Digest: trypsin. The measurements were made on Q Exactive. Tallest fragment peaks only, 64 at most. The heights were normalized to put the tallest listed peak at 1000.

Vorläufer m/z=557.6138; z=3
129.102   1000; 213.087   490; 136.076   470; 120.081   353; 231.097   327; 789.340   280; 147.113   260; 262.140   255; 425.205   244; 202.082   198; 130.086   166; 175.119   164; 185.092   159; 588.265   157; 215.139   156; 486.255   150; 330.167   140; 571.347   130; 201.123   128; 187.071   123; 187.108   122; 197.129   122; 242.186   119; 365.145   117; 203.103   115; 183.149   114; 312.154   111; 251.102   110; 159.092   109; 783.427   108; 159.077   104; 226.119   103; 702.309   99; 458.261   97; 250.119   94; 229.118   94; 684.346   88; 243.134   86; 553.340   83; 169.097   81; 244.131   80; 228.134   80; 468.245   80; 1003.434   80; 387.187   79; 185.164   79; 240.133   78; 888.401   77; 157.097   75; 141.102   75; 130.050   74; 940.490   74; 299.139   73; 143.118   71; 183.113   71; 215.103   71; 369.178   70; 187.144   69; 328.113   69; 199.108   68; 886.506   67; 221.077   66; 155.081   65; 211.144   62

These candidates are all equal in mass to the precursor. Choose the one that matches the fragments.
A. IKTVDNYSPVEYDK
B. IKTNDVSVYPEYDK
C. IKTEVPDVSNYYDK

C = IKTEVPDVSNYYDK.

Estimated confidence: 99%
Matched peaks: 147.113: y1, 262.140: y2, 425.205: y3, 588.265: y4, 702.309: y5, 789.340: y6, 888.401: y7, 1003.434: y8, 242.186: b2, 571.347: b5, 783.427: b7, 129.102: y1-H2O, 130.086: y1-NH3, 244.131: y2-H2O, 553.340: b5-H2O, 312.154: int VPD, 330.167: int TEV, 365.145: int SNY, 458.261: int KTEV, 136.076: Imm-Y